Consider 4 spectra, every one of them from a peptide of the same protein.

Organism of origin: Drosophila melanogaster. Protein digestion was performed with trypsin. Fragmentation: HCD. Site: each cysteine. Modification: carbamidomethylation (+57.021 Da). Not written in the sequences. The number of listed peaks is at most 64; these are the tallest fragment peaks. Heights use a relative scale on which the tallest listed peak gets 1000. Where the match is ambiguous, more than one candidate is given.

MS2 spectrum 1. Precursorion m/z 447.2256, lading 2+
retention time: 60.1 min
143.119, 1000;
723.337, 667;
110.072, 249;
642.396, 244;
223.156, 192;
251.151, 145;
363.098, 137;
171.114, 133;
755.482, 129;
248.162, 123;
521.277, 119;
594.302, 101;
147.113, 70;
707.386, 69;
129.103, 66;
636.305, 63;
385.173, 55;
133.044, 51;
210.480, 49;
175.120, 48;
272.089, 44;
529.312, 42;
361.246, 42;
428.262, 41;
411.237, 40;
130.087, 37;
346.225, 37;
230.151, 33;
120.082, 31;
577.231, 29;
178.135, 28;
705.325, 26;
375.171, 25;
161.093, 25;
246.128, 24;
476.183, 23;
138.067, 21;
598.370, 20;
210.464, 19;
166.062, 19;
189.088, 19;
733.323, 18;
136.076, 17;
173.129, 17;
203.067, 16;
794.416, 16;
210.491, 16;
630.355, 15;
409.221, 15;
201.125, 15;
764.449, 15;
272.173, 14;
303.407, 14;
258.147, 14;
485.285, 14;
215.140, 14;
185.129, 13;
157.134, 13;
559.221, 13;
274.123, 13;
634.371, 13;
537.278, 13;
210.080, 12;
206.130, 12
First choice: GISDCITK
Est. probability: 99%
Other possibilities: none in contention
Annotation: 129.10 y1-H2O; 130.09 y1-NH3; 133.04 immonium C(cam); 143.12 a2; 147.11 y1; 171.11 b2; 173.13 internal IS-CO; 201.13 internal IS; 203.07 internal SD; 215.14 internal IT; 230.15 a3; 246.13 internal CI-CO; 248.16 y2; 258.15 b3; 274.12 internal CI; 361.25 y3; 363.10 internal SDC; 375.17 internal CIT; 476.18 internal ISDC; 521.28 y4; 636.31 y5; 705.33 y6-H2O; 723.34 y6

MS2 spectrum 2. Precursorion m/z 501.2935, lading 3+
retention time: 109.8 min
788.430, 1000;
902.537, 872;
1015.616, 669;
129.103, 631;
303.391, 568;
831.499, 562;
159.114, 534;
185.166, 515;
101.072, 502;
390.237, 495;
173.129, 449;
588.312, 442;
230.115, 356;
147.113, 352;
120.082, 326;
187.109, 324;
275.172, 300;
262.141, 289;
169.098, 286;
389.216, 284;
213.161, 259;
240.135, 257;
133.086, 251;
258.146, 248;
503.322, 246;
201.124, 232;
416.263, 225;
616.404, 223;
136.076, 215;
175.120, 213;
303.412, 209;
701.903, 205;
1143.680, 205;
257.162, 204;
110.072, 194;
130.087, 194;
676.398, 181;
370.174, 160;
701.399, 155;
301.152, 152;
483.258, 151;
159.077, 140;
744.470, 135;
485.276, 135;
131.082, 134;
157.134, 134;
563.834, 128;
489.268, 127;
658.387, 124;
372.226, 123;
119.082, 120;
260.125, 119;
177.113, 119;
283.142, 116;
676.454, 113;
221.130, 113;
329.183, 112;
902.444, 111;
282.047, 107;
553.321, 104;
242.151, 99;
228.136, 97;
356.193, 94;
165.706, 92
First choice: VSATQLASQLIKDK
Est. probability: 99%
Other possibilities: none in contention
Annotation: 101.07 immonium Q; 129.10 y1-H2O; 130.09 y1-NH3; 147.11 y1; 159.11 a2; 169.10 b2-H2O; 187.11 b2; 240.14 b3-H2O; 258.15 b3; 260.13 internal SAT; 262.14 y2; 283.14 internal ATQ-H2O; 301.15 internal ATQ; 329.18 internal SQL; 372.23 y3-H2O; 390.24 y3; 503.32 y4; 563.83 y10-NH3^2; 616.40 y5; 658.39 y12^2; 701.90 y13^2; 744.47 y6; 831.50 y7; 902.54 y8; 1015.62 y9; 1143.68 y10

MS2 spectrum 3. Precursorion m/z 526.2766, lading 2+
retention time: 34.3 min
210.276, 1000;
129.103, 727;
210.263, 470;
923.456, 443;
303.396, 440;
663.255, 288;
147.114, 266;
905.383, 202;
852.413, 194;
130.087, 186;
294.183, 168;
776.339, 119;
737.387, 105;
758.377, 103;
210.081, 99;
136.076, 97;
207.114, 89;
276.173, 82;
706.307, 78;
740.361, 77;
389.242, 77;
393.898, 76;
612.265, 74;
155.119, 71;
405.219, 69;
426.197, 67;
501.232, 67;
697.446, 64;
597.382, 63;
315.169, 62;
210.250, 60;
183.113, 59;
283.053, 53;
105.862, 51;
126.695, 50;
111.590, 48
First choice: KADGEKEFK
Est. probability: 99%
Other possibilities: none in contention
Annotation: 129.10 y1-H2O; 130.09 y1-NH3; 147.11 y1; 183.11 b2-NH3; 276.17 y2-H2O; 294.18 y2; 315.17 b3; 405.22 y3-H2O; 501.23 b5; 737.39 y6; 740.36 b7-H2O; 758.38 b7; 852.41 y7; 923.46 y8

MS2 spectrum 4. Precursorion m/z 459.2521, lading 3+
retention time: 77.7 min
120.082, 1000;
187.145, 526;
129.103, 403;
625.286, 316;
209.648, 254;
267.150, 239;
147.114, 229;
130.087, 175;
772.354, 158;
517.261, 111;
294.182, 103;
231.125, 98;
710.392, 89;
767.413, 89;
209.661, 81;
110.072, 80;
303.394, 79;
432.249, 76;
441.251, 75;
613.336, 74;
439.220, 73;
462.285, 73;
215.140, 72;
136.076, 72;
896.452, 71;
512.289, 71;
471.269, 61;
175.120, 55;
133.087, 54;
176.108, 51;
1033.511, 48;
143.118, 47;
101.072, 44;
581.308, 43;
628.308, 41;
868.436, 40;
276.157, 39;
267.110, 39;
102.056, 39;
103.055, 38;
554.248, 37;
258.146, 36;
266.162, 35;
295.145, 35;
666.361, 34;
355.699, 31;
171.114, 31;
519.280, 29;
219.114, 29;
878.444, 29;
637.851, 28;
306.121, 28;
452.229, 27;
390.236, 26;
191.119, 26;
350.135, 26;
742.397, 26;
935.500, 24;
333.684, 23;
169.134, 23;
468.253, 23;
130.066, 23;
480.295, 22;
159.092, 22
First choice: TLKHEGPTAFFK
Est. probability: 99%
Other possibilities: none in contention
Annotation: 102.06 immonium E; 110.07 immonium H; 120.08 immonium F; 129.10 y1-H2O; 130.09 y1-NH3; 147.11 y1; 187.15 a2; 191.12 internal AF-CO; 215.14 b2; 219.11 internal AF; 266.16 internal KH; 267.11 internal HE; 267.15 internal FF-CO; 294.18 y2; 295.15 internal FF; 333.68 b6^2; 355.70 y6^2; 441.25 y3; 452.23 internal KHEG; 462.29 b4-H2O; 468.25 b9^2; 480.30 b4; 512.29 y4; 517.26 y9^2; 581.31 y10^2; 613.34 y5; 637.85 y11^2; 666.36 b6; 710.39 y6; 767.41 y7; 878.44 y8-H2O; 896.45 y8; 935.50 b9; 1033.51 y9

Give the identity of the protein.
Mitochondrial glutamate carrier 2 (GC1, Q9VGF7).

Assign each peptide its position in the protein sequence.
VSATQLASQLIKDK (167-180), KADGEKEFK (259-267), GISDCITK (268-275), TLKHEGPTAFFK (276-287).

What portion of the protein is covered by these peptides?
43 of the 321 residues, or 13%.